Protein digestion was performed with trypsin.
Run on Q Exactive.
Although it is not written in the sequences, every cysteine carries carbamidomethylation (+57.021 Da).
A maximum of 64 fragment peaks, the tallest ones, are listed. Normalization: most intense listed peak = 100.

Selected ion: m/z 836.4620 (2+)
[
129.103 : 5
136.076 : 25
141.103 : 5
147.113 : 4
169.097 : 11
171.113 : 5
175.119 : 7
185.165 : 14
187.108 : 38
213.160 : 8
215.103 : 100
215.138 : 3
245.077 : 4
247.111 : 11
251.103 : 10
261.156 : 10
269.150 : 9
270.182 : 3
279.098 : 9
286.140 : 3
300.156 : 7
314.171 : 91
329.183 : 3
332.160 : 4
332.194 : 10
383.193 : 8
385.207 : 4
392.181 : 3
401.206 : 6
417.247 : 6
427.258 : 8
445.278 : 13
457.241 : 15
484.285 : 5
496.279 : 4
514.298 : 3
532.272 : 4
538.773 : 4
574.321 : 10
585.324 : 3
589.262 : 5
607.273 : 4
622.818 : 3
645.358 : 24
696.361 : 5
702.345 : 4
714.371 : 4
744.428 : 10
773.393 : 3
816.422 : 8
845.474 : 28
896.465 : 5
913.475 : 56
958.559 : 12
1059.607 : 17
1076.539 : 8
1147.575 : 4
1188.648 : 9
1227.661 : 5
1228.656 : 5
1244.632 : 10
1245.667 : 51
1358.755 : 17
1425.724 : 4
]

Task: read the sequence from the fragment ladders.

The precursor appears at m/z 836.4620 with charge 2+; its neutral mass is 1670.909 Da.

Here is the y series, read from the C-terminus and starting from water plus a proton (19.018):
y1 147.113: +128.095 = K
y2 261.156: +114.043 = N
y3 332.194: +71.038 = A
y4 445.278: +113.084 = L/I
y5 574.321: +129.043 = E
y6 645.358: +71.037 = A
y7 744.428: +99.070 = V
y8 845.474: +101.046 = T
y9 958.559: +113.085 = L/I
y10 1059.607: +101.048 = T
y11 1188.648: +129.041 = E
y12 1245.667: +57.019 = G
y13 1358.755: +113.088 = L/I
Remainder from the last y ion to MH+: 313.16 = a gap of unknown composition

Reading the b ions from the N-terminus, with a proton (1.007) as the start:
b2 215.103: +214.096 = a gap consistent with D + V
b3 314.171: +99.068 = V
b4 427.258: +113.087 = L/I
b ion 714.371: +287.113 = a gap consistent with T + W
b ion 1227.661: +513.290 = a gap of unknown composition

The steps fix {214.096}VLGETLTVAELANK, where a mass stands for residues that they leave open. I and L are not distinguished.

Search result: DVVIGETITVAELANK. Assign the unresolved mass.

The gap of 214.096 is DV, calculated 214.095.
The whole peptide comes to 1670.909 Da, against 1670.909 measured.

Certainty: firm, 99%
Peak labels:
y1	147.113
y2	261.156
y3	332.194
y4	445.278
y5	574.321
y6	645.358
y7	744.428
y8	845.474
y9	958.559
y10	1059.607
y11	1188.648
y12	1245.667
y13	1358.755
b2	215.103
b3	314.171
b4	427.258
b7	714.371
b12	1227.661
y1-H2O	129.103
b7-H2O	696.361
a2	187.108
int(IG)	171.113
int(VI-CO)	185.165
int(VI)	213.160
int(TI)	215.138
int(VIG)	270.182
int(IGE)	300.156
int(AELA)	385.207
int(IGET)	401.206
b12 iso1	1228.656
Probably mixed in: DYINTIAVEDEPAYPGNLDLER [z=3] - y1 175.119, b2 279.098, b3 392.181, y3 417.247, y4 532.272, b5 607.273, y7 816.422, y8 913.475, y9 1076.539, y10 1147.575, y11 1244.632